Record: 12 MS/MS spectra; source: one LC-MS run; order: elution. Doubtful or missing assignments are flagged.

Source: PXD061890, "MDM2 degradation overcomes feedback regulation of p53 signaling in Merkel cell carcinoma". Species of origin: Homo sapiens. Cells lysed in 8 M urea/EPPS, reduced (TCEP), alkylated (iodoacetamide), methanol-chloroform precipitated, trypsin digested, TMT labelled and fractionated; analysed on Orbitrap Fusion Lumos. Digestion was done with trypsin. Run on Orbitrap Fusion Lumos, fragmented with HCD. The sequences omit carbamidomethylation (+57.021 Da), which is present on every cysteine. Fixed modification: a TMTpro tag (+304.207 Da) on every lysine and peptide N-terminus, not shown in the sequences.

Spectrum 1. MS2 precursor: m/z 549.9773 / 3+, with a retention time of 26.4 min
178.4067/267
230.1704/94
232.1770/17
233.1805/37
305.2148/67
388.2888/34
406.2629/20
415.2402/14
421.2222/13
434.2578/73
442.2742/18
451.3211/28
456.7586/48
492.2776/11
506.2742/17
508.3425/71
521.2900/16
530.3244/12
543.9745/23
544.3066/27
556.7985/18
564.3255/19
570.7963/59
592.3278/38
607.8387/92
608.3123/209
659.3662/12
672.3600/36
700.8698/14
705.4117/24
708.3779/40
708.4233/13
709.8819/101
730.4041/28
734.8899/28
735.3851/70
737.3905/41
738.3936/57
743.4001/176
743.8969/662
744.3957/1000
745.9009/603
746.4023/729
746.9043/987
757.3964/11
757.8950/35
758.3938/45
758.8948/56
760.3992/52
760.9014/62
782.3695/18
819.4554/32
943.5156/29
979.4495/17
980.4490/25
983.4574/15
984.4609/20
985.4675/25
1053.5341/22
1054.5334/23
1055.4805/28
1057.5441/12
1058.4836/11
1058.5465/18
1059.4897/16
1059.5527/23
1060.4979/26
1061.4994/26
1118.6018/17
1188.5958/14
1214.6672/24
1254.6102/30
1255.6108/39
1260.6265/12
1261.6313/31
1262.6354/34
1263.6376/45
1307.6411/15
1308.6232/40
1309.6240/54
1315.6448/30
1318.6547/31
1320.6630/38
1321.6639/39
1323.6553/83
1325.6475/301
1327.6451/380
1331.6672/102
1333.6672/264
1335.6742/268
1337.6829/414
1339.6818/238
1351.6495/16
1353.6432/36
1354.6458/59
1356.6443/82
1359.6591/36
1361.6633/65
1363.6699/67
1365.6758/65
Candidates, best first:
- ESAINVAEGK with a sodium ion in place of a proton (+21.982 Da) (unlocalised), low
Measured neutral mass: 1646.910 Da
Peak annotations:
y1 451.3211
y2 508.3425
y3 659.3662
y4 730.4041
y5^2+ 415.2402
y6 943.5156
y8^2+ 564.3255
y9 1214.6672
y9^2+ 607.8387
b1 434.2578
b2 521.2900
b3 592.3278
b4 705.4117
b5 819.4554
a1 406.2629
p-H2O^3+ 543.9745
p-NH3^3+ 544.3066
cleaved tag 305.2148

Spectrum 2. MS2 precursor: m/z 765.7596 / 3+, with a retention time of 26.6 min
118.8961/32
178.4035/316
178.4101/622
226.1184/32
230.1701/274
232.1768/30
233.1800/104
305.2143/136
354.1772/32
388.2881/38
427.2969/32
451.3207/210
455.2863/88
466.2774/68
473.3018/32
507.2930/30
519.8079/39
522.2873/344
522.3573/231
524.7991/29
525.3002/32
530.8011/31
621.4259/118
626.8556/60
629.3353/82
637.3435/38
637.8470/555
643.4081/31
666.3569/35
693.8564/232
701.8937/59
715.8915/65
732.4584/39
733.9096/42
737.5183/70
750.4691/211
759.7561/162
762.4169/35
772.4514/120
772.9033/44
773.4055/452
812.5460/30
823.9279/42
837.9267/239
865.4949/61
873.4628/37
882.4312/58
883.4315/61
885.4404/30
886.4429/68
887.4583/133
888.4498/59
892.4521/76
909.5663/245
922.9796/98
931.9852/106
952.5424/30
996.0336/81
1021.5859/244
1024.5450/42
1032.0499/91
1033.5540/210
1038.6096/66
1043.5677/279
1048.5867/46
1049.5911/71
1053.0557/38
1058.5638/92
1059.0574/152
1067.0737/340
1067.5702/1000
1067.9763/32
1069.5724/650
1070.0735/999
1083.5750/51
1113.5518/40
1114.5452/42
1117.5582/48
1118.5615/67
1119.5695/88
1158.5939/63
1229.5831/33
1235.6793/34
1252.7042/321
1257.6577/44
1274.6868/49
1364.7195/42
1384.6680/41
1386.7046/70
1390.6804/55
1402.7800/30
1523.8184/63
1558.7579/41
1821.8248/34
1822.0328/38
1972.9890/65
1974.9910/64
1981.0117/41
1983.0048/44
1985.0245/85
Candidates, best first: no peptide assigned
Measured neutral mass: 2294.257 Da

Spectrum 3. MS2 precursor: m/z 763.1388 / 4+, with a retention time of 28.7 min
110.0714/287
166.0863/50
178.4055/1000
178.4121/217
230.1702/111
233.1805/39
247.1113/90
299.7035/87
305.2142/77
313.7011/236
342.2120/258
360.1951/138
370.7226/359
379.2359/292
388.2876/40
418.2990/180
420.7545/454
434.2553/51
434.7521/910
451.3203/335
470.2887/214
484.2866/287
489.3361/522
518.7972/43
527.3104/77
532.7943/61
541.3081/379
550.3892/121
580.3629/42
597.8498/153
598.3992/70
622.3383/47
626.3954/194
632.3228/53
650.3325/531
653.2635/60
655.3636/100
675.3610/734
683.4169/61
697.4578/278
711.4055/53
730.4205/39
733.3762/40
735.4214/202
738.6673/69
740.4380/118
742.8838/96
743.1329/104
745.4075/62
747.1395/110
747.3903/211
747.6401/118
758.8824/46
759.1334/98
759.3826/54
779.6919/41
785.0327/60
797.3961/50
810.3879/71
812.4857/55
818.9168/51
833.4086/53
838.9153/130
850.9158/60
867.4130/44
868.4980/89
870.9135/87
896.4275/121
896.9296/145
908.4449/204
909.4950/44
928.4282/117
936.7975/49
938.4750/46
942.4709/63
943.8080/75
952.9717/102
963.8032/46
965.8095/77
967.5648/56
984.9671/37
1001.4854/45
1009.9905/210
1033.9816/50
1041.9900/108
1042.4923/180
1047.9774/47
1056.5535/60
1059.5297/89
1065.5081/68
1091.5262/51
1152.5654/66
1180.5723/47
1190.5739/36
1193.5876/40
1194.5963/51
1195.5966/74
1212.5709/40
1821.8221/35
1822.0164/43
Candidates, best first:
- LAHGGQVNLDM(ox)EDHRDEDFVK, high
Elemental formula: C118[13C]14H207N33[15N]4O43S
Calculated monoisotopic mass: 3048.5220 Da
Explained intensity: 59%
Species: Homo sapiens
Measured neutral mass: 3048.526 Da
Stretches of unproven order: E12-D13, H14-R15, D16-E17
Peak annotations:
y1 451.3203
y2 550.3892
y3 697.4578
y4 812.4857
y6 1056.5535
y8^2+ 675.3610
y10^2+ 797.3961
y11^2+ 870.9135
y12^2+ 928.4282
y13^2+ 984.9671
y14^2+ 1041.9900
y15^2+ 1091.5262
y18^2+ 1212.5709
b1 418.2990
b2 489.3361
b3 626.3954
b3^2+ 313.7011
b4 683.4169
b4^2+ 342.2120
b5 740.4380
b5^2+ 370.7226
b6 868.4980
b6^2+ 434.7521
b7 967.5648
b7^2+ 484.2866
b8^2+ 541.3081
b9^2+ 597.8498
b10^2+ 655.3636
b13^2+ 850.9158
b18^3+ 785.0327
y11-CH4SO^2+ 838.9153
y12-CH4SO^2+ 896.4275
y13-CH4SO^2+ 952.9717
y14-CH4SO^2+ 1009.9905
y15-CH4SO^2+ 1059.5297
y18-CH4SO^2+ 1180.5723
b8-NH3^2+ 532.7943
a3 598.3992
p-CH4SO^4+ 747.1395
p-NH3^4+ 758.8824
immonium H 110.0714
cleaved tag 305.2142
p-CH4SO^4+ M+1 747.3903
p-CH4SO^4+ M+2 747.6401
p-NH3^4+ M+1 759.1334
p-NH3^4+ M+2 759.3826
y12-CH4SO^2+ M+1 896.9296
y14^2+ M+1 1042.4923

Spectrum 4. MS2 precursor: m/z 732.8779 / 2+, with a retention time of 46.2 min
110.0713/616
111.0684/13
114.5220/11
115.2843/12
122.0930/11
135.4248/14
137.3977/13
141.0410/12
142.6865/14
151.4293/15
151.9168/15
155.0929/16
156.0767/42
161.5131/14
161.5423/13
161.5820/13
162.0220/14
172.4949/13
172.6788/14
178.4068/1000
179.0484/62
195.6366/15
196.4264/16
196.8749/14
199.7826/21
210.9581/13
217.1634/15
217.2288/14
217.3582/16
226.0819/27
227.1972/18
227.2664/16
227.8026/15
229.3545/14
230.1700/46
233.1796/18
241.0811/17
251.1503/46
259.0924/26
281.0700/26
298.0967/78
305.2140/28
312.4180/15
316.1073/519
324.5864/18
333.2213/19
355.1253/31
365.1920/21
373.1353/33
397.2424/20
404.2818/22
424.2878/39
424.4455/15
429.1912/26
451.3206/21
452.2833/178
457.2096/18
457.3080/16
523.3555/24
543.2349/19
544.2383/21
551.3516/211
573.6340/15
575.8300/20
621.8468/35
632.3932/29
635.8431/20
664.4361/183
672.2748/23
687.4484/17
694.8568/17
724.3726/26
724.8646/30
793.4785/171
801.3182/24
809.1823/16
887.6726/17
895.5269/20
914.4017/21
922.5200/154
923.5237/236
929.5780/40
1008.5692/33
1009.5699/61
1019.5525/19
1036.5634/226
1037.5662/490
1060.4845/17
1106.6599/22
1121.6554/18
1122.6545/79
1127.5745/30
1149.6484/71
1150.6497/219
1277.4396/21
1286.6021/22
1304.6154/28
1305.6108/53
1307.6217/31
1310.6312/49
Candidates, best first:
- FVIEENLHC, high
Elemental formula: C59[13C]7H102N14[15N]2O19S
Calculated monoisotopic mass: 1463.7403 Da
Explained intensity: 46%
Species: Homo sapiens
Measured neutral mass: 1463.741 Da
Stretches of unproven order: none
Peak annotations:
y1 179.0484
y2 316.1073
y3 429.1912
y4 543.2349
y5 672.2748
y6 801.3182
y7 914.4017
b1 452.2833
b2 551.3516
b3 664.4361
b4 793.4785
b5 922.5200
b6 1036.5634
b7 1149.6484
y2-H2O 298.0967
a1 424.2878
a2 523.3555
a6 1008.5692
a7 1121.6554
EE-H2O internal 241.0811
LH internal 251.1503
EE internal 259.0924
EEN-H2O internal 355.1253
NLH internal 365.1920
EEN internal 373.1353
immonium H 110.0713
cleaved tag 305.2140

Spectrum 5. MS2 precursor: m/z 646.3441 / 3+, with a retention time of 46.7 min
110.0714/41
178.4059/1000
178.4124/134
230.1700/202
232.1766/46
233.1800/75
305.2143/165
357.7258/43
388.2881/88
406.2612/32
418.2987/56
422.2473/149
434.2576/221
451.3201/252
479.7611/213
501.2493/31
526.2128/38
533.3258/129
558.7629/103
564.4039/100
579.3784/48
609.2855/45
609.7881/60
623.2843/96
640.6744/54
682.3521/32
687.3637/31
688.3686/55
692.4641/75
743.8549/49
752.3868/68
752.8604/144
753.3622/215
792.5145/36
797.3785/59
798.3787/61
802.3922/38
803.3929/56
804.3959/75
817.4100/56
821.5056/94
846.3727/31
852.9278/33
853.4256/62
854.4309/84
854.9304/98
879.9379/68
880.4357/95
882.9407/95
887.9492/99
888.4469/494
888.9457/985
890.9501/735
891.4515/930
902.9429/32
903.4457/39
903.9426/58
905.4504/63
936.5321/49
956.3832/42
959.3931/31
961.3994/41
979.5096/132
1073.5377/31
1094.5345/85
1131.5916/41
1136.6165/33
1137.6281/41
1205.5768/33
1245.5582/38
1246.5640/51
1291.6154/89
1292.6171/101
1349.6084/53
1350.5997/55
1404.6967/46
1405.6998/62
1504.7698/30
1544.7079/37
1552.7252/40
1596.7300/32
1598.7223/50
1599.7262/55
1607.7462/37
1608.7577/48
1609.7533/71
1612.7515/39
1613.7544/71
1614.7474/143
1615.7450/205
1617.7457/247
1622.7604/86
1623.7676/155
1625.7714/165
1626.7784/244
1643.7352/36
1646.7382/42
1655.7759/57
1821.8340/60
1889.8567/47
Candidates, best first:
- EVLSMDDEIQK + a sodium ion in place of a proton (+21.982 Da) (site open), low
Measured neutral mass: 1936.010 Da
Peak annotations:
y1 451.3201
y2 579.3784
y3 692.4641
y4^2+ 422.2473
y5^2+ 479.7611
y6 1073.5377
y8 1291.6154
y9 1404.6967
y10^2+ 752.3868
b1 434.2576
b2 533.3258
b6 979.5096
b7 1094.5345
b8 1245.5582
a1 406.2612
p-NH3^3+ 640.6744
cleaved tag 305.2143
b8 M+1 1246.5640
y8 M+1 1292.6171
y9 M+1 1405.6998

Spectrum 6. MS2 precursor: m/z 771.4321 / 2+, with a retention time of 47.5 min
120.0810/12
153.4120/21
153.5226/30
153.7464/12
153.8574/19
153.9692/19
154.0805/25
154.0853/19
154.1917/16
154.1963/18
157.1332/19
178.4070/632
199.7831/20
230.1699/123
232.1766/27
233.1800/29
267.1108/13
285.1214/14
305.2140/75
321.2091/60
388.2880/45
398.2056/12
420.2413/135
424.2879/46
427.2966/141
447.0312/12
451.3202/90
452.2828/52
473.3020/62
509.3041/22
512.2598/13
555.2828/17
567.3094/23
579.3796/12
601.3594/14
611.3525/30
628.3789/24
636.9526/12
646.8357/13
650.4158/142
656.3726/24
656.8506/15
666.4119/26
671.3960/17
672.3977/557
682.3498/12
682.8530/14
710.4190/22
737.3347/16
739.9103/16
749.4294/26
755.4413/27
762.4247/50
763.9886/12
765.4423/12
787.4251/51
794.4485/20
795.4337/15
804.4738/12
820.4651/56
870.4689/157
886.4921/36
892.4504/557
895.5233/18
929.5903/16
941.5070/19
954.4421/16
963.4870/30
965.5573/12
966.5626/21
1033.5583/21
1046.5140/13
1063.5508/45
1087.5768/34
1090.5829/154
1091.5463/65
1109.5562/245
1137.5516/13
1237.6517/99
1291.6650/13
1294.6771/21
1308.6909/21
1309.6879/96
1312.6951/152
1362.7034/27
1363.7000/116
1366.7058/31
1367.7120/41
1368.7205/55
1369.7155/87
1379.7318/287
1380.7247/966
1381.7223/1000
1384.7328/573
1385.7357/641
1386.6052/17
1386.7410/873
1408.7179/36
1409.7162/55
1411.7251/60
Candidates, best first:
- FGFVDAQK with a sodium ion in place of a proton (+21.982 Da); the site is not settled, low
Measured neutral mass: 1540.850 Da
Peak annotations:
y1 451.3202
y2 579.3796
y3 650.4158
y4 787.4251
y5 886.4921
y6 1033.5583
y7 1090.5829
b1 452.2828
b2 509.3041
b3 656.3726
b4 755.4413
b5 892.4504
b6 963.4870
b7 1091.5463
a1 424.2879
a3 628.3789
a7 1063.5508
p-H2O^2+ 762.4247
immonium F 120.0810
cleaved tag 305.2140

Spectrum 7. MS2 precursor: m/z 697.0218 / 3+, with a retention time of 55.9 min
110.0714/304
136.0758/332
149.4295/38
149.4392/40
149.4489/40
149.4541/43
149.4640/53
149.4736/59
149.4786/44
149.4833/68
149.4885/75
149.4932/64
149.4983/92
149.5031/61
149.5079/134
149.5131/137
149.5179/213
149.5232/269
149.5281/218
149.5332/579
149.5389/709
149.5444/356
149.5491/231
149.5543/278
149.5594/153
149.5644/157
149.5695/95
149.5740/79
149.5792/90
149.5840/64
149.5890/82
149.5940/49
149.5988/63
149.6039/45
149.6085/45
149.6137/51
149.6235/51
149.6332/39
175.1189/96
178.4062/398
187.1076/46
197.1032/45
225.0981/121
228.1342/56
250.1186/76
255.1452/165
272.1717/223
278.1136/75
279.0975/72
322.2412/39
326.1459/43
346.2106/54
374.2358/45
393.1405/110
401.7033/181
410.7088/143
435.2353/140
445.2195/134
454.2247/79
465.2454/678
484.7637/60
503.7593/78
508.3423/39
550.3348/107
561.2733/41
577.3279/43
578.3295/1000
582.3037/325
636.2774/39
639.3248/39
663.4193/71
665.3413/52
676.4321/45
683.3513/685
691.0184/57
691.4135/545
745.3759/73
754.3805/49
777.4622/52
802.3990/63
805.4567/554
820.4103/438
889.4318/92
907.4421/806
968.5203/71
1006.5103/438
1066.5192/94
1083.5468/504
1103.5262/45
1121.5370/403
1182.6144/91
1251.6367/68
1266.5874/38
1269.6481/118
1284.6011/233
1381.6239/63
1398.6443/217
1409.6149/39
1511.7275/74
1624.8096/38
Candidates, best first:
- CLLNYDVSHTFYPR, high
Elemental formula: C89[13C]7H142N22[15N]2O26S
Calculated monoisotopic mass: 2088.0423 Da
Explained intensity: 65%
Species: Homo sapiens
Measured neutral mass: 2088.044 Da
Stretches of unproven order: none
Peak annotations:
y1 175.1189
y2 272.1717
y3 435.2353
y4 582.3037
y5 683.3513
y6 820.4103
y6^2+ 410.7088
y7 907.4421
y7^2+ 454.2247
y8 1006.5103
y8^2+ 503.7593
y9 1121.5370
y9^2+ 561.2733
y10 1284.6011
y11 1398.6443
y12 1511.7275
y13 1624.8096
b1 465.2454
b2 578.3295
b3 691.4135
b4 805.4567
b5 968.5203
b6 1083.5468
b7 1182.6144
b8 1269.6481
b10^2+ 754.3805
y2-NH3 255.1452
y5-H2O 665.3413
y6-H2O 802.3990
y6-H2O^2+ 401.7033
y7-H2O 889.4318
y7-H2O^2+ 445.2195
y9-H2O 1103.5262
y10-H2O 1266.5874
y11-NH3 1381.6239
b6-NH3 1066.5192
b8-H2O 1251.6367
b10-H2O^2+ 745.3759
a2 550.3348
a3 663.4193
a4 777.4622
p-H2O^3+ 691.0184
VS internal 187.1076
SH-CO internal 197.1032
SH internal 225.0981
LN internal 228.1342
NY-CO internal 250.1186
NY internal 278.1136
YD internal 279.0975
SHT internal 326.1459
NYD internal 393.1405
immonium H 110.0714
immonium Y 136.0758

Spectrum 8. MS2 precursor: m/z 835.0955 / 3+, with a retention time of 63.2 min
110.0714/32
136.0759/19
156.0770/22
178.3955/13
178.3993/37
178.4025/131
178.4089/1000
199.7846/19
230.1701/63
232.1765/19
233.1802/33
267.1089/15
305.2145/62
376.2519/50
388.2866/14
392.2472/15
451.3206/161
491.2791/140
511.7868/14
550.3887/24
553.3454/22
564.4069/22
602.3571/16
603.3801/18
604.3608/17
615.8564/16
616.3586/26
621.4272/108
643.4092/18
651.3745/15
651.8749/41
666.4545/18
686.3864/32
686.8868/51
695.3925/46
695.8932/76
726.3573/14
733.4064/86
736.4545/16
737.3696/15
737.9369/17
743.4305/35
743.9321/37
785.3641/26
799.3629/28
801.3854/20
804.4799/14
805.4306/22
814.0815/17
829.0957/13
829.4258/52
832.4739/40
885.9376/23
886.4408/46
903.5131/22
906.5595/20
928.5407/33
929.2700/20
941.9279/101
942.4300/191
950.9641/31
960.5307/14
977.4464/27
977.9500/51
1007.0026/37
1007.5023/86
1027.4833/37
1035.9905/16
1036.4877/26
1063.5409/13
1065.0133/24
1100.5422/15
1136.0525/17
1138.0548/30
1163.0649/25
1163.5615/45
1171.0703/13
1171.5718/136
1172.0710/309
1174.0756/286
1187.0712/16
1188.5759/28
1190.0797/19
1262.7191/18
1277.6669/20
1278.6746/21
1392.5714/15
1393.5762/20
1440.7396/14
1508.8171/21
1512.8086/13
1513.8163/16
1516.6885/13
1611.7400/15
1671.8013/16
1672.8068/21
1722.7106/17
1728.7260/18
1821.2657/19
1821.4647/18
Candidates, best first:
- ADIEVACYGYEGIDAVK with a sodium ion in place of a proton (+21.982 Da); the site is not settled, fairly high
Species: Homo sapiens
Measured neutral mass: 2502.265 Da
Peak annotations:
y1 451.3206
y2 550.3887
y3 621.4272
y4 736.4545
y6 906.5595
y9 1277.6669
y10 1440.7396
y12 1671.8013
y13^2+ 885.9376
y15^2+ 1007.0026
b1 376.2519
b2 491.2791
b3 604.3608
b4 733.4064
b5 832.4739
b6 903.5131
b7 1063.5409
a5 804.4799
p-H2O^3+ 829.0957
p-NH3^3+ 829.4258
immonium Y 136.0759
cleaved tag 305.2145
y13^2+ M+1 886.4408
y15^2+ M+1 1007.5023
y9 M+1 1278.6746
y12 M+1 1672.8068

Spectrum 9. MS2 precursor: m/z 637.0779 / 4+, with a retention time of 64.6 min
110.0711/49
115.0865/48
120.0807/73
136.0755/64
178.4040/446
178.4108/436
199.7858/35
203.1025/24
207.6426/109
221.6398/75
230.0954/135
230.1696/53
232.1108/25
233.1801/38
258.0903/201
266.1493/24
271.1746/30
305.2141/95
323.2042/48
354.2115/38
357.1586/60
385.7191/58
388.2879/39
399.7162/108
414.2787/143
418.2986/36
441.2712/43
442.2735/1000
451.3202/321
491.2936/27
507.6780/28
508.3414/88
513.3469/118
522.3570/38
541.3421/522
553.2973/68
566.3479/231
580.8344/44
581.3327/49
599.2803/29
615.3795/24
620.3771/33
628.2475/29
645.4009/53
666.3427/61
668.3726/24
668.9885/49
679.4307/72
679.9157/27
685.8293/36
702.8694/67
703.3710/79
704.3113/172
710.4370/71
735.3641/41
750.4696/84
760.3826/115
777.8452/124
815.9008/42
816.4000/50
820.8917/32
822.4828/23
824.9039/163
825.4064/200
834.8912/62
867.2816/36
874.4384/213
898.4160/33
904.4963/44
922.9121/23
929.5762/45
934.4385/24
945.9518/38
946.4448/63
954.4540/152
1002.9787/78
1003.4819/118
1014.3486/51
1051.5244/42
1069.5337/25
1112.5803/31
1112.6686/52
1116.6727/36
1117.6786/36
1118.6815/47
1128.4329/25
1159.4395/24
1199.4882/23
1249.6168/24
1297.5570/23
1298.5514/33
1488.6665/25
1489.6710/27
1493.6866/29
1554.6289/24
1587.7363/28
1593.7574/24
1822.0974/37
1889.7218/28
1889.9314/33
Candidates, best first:
- HVPCVEDEDFIQALDK + a sodium ion in place of a proton (+21.982 Da) (site open), fairly high
Species: Homo sapiens
Measured neutral mass: 2544.282 Da
Peak annotations:
y1 451.3202
y2 566.3479
y3 679.4307
y4 750.4696
y9^2+ 702.8694
y10^2+ 760.3826
y11^2+ 824.9039
y12^2+ 874.4384
y13^2+ 954.4540
y14^2+ 1002.9787
b1 442.2735
b1^2+ 221.6398
b2 541.3421
b2^2+ 271.1746
b4^2+ 399.7162
b9^2+ 704.3113
b10^2+ 777.8452
b12^2+ 898.4160
y11-H2O^2+ 815.9008
a1 414.2787
a2 513.3469
PC-CO internal 230.0954
PC internal 258.0903
VPC internal 357.1586
immonium H 110.0711
immonium F 120.0807
cleaved tag 305.2141
y9^2+ M+1 703.3710
y11-H2O^2+ M+1 816.4000
y11^2+ M+1 825.4064
y14^2+ M+1 1003.4819

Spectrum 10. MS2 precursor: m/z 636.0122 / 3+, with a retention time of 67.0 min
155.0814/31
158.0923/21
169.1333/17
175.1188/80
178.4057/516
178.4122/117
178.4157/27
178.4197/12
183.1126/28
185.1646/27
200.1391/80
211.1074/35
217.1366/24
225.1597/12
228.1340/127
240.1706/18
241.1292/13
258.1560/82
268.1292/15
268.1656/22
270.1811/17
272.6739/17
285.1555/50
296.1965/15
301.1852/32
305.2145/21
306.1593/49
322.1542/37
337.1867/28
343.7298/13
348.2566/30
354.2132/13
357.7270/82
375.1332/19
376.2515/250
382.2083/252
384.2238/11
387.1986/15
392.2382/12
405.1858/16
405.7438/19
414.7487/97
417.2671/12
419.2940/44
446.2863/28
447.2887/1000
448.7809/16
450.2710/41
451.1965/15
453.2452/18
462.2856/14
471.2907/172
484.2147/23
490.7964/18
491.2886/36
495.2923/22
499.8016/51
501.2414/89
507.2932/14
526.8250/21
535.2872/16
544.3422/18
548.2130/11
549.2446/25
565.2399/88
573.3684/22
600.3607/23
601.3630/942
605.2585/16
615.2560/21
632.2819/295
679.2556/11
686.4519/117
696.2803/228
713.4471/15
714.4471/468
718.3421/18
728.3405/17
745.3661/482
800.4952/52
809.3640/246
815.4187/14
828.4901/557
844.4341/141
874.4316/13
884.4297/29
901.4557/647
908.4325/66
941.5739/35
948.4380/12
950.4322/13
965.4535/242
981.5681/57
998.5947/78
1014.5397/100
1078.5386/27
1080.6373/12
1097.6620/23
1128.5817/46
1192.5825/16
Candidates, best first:
- AAPGLNLGVIMNEM(ox)R, high
Elemental formula: C75[13C]7H141N21[15N]2O24S2
Calculated monoisotopic mass: 1905.0137 Da
Explained intensity: 79%
Species: Homo sapiens
Measured neutral mass: 1905.015 Da
Stretches of unproven order: none
Peak annotations:
y1 175.1188
y2 322.1542
y3 451.1965
y4 565.2399
y5 696.2803
y6 809.3640
y6^2+ 405.1858
y7 908.4325
y8 965.4535
y9 1078.5386
y10 1192.5825
b1 376.2515
b2 447.2887
b3 544.3422
b4 601.3630
b5 714.4471
b6 828.4901
b7 941.5739
b8 998.5947
b9 1097.6620
y1-NH3 158.0923
y2-CH4SO 258.1560
y3-CH4SO 387.1986
y4-CH4SO 501.2414
y4-NH3 548.2130
y5-CH4SO 632.2819
y5-NH3 679.2556
y6-CH4SO 745.3661
y7-CH4SO 844.4341
y8-CH4SO 901.4557
y9-CH4SO 1014.5397
y10-CH4SO 1128.5817
b8-NH3 981.5681
b9-NH3 1080.6373
a1 348.2566
a2 419.2940
a4 573.3684
a5 686.4519
a6 800.4952
PG internal 155.0814
LN-CO internal 200.1391
LN internal 228.1340
PGL internal 268.1656
LGV internal 270.1811
GLN internal 285.1555
MNE internal 375.1332
PGLN internal 382.2083
NLGV internal 384.2238
PGLNL internal 495.2923
cleaved tag 305.2145

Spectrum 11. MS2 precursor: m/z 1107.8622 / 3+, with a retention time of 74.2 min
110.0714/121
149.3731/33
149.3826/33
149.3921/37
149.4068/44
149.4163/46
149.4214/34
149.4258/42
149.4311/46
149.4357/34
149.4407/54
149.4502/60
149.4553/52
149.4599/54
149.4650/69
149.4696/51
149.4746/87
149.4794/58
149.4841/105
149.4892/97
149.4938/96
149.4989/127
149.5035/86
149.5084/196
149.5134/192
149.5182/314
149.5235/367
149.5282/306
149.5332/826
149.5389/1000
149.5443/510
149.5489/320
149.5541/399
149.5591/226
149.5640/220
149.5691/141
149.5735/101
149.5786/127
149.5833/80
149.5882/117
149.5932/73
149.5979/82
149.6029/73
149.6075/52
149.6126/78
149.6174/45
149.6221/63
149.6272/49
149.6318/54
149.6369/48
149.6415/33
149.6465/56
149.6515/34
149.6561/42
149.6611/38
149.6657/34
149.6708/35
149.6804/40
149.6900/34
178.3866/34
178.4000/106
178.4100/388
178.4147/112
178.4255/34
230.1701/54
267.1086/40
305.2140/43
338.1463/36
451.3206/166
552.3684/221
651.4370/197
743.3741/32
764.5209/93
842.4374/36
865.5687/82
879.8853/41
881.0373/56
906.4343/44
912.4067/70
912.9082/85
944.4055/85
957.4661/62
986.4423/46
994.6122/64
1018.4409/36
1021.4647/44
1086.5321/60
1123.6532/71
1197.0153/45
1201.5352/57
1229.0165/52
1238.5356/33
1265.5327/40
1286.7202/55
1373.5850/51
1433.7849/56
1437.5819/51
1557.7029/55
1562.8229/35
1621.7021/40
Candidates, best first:
- GSM(ox)FYDEDGDLAHEFYEETIVTK isolated at M+1, fairly high
Elemental formula: C136[13C]14H220N28[15N]4O50S
Calculated monoisotopic mass: 3319.5728 Da
Explained intensity: 17%
Species: Homo sapiens
Measured neutral mass: 3320.565 Da (M+1 peak)
Stretches of unproven order: G1-F4, E7-D8, G9-D10, L11-A12
Peak annotations:
y1 451.3206
y2 552.3684
y3 651.4370
y4 764.5209
y5 865.5687
y6 994.6122
y7 1123.6532
y8 1286.7202
y9 1433.7849
y10 1562.8229
b4 743.3741
b5 906.4343
b6 1021.4647
b8 1265.5327
b10 1437.5819
b12 1621.7021
b13^2+ 879.8853
b14^2+ 944.4055
b5-CH4SO 842.4374
b6-CH4SO 957.4661
b8-CH4SO 1201.5352
b10-CH4SO 1373.5850
b12-CH4SO 1557.7029
immonium H 110.0714
cleaved tag 305.2140

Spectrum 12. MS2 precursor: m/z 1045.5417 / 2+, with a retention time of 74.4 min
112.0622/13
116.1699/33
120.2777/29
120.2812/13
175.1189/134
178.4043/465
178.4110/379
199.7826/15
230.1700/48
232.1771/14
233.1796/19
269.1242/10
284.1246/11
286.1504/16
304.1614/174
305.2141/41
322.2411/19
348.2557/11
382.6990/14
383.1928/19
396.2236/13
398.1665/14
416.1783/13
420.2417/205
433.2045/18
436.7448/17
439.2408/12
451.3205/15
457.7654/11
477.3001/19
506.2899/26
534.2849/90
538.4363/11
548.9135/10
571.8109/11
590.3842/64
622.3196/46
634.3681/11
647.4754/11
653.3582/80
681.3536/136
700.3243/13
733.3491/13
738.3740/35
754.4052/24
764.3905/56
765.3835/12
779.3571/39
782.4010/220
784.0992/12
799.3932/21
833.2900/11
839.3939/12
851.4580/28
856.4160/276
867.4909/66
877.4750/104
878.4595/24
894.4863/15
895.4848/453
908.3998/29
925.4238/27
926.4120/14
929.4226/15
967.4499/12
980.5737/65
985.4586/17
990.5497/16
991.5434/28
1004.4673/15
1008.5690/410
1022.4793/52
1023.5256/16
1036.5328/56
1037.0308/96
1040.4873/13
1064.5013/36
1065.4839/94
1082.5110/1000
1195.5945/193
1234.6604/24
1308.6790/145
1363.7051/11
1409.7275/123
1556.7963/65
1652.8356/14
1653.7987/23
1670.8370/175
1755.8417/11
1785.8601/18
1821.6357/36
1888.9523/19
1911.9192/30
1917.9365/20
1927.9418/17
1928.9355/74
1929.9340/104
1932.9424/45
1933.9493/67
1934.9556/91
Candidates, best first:
- DNFTLIPEGVN(-nh3)GIEER, medium
Measured neutral mass: 2089.069 Da
Peak annotations:
y1 175.1189
y2 304.1614
y3 433.2045
y6 700.3243
y7 799.3932
y8 856.4160
y9 985.4586
y10 1082.5110
y11 1195.5945
y12 1308.6790
y13 1409.7275
y14 1556.7963
y15 1670.8370
b1 420.2417
b2 534.2849
b3 681.3536
b4 782.4010
b5 895.4848
b6 1008.5690
b8 1234.6604
y2-H2O 286.1504
y3-NH3 416.1783
y8-NH3 839.3939
y9-H2O 967.4499
y10-H2O 1064.5013
y10-NH3 1065.4839
y15-H2O 1652.8356
y15-NH3 1653.7987
b4-H2O 764.3905
b5-H2O 877.4750
b5-NH3 878.4595
b6-H2O 990.5497
b6-NH3 991.5434
a2 506.2899
a3 653.3582
a4 754.4052
a5 867.4909
a6 980.5737
p-H2O^2+ 1036.5328
p-NH3^2+ 1037.0308
PEG internal 284.1246
PEGV internal 383.1928
cleaved tag 305.2141